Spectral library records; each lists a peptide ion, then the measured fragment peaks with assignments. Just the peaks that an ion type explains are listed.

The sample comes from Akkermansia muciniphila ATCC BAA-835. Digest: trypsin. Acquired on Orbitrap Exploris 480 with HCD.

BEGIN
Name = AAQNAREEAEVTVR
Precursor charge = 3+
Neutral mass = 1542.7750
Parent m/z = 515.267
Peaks
MZ=101.071|INT=15 = immonium Q
MZ=102.055|INT=8 = immonium E
MZ=115.086|INT=33 = a2
MZ=143.081|INT=22 = b2
MZ=175.119|INT=37 = y1
MZ=375.236|INT=15 = y3
MZ=474.304|INT=20 = y4
MZ=544.785|INT=7 = y9(2+)
MZ=580.309|INT=18 = y10(2+)
MZ=603.349|INT=15 = y5
MZ=628.815|INT=6 = y11-17(2+)
MZ=637.328|INT=72 = y11(2+)
MZ=674.382|INT=12 = y6
MZ=692.356|INT=10 = y12-18(2+)
MZ=692.846|INT=29 = y12-17(2+)
MZ=701.359|INT=100 = y12(2+)
MZ=736.875|INT=20 = y13(2+)
MZ=932.480|INT=8 = y8
END
Certainty: near certain, 99%

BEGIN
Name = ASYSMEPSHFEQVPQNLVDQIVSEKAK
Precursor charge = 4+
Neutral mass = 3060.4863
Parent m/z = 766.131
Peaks
MZ=104.053|INT=4 = immonium M
MZ=129.102|INT=17 = y1-18
MZ=131.081|INT=16 = a2
MZ=136.076|INT=100 = immonium Y
MZ=159.076|INT=19 = b2
MZ=200.139|INT=4 = y2-18
MZ=218.150|INT=5 = y2
MZ=219.080|INT=4 = int. SM
MZ=223.108|INT=22 = int. SY-28
MZ=226.119|INT=13 = int. PQ
MZ=251.103|INT=13 = int. SY
MZ=261.090|INT=4 = int. ME
MZ=304.129|INT=16 = b3-18
MZ=340.161|INT=26 = int. PQN
MZ=346.245|INT=5 = y3
MZ=391.162|INT=6 = b4-18
MZ=409.171|INT=7 = b4
MZ=453.245|INT=13 = int. QVPQ
MZ=475.289|INT=4 = y4
MZ=552.314|INT=6 = int. PQNLV
MZ=558.818|INT=5 = y10(2+)
MZ=562.319|INT=18 = y5
MZ=598.263|INT=4 = int. PSHFE
MZ=661.389|INT=27 = y6
MZ=667.341|INT=6 = int. PQNLVD
MZ=672.383|INT=5 = y12(2+)
MZ=774.471|INT=11 = y7
MZ=776.429|INT=8 = y14-17(2+)
MZ=784.936|INT=64 = y14(2+)
MZ=798.424|INT=12 = y21(3+)
MZ=834.466|INT=5 = y15(2+)
MZ=841.436|INT=4 = y22(3+)
MZ=885.119|INT=7 = y23(3+)
MZ=902.538|INT=11 = y8
MZ=914.128|INT=13 = y24(3+)
MZ=968.482|INT=5 = y25(3+)
MZ=1017.557|INT=47 = y9
MZ=1116.627|INT=31 = y10
MZ=1197.127|INT=7 = y21(2+)
MZ=1229.711|INT=7 = y11
MZ=1343.754|INT=10 = y12
MZ=1493.638|INT=4 = b13
MZ=1568.872|INT=8 = y14
END
Certainty: near certain, 99%

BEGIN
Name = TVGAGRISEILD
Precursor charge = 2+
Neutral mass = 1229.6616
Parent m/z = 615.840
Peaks
MZ=134.045|INT=4 = y1
MZ=173.128|INT=91 = a2
MZ=199.181|INT=7 = int. IL-28
MZ=201.123|INT=28 = b2
MZ=227.175|INT=6 = int. IL
MZ=247.129|INT=26 = y2
MZ=258.145|INT=7 = b3
MZ=427.231|INT=4 = b9-18(2+)
MZ=436.235|INT=6 = b9(2+)
MZ=483.772|INT=3 = b10-18(2+)
MZ=542.305|INT=2 = b6
MZ=742.417|INT=4 = b8
MZ=871.464|INT=74 = b9
MZ=902.496|INT=7 = y8
MZ=956.552|INT=14 = a10
MZ=973.529|INT=4 = y9
MZ=984.548|INT=67 = b10
MZ=1012.541|INT=6 = y10-18
MZ=1030.553|INT=100 = y10
END
Certainty: near certain, 99%